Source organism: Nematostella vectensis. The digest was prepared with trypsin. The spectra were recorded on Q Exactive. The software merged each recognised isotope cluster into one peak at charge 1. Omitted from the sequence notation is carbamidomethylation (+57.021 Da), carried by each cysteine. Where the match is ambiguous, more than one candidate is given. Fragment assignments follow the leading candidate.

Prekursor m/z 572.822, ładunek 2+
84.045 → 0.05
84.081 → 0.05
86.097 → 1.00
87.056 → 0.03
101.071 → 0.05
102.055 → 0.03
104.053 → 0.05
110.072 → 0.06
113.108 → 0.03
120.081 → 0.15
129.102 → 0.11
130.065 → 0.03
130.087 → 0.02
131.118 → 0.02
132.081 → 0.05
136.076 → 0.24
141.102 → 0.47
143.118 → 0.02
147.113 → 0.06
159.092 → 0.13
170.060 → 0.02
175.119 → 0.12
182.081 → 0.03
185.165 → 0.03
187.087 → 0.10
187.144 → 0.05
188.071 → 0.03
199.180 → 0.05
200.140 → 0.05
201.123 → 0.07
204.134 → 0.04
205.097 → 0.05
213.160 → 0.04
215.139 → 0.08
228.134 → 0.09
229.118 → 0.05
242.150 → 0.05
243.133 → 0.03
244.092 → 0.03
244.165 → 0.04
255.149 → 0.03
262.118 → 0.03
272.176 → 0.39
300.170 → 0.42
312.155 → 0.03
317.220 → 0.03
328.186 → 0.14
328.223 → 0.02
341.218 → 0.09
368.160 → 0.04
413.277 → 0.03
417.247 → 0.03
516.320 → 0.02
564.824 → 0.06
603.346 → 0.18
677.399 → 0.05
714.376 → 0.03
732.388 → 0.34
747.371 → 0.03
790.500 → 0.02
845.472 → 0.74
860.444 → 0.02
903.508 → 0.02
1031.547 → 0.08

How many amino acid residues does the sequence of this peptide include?
The peptide has 9 residues.

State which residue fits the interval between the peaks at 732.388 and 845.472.
Peak-to-peak difference 113.084; matches leucine or isoleucine (L/I), residue mass 113.084.

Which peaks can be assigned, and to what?
ion	m/z
imm. E-H2O	84.045
imm. L/I	86.097
imm. E	102.055
imm. W	159.092
y1	175.119
internal VI-CO	185.165
internal VI	213.160
internal IE-CO	215.139
internal IE	243.133
a2	272.176
b2	300.170
y3	417.247
y5	603.346
y6-H2O	714.376
y6	732.388
y7	845.472
y8	1031.547

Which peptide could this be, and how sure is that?
IWIESVIER (confidence 99%)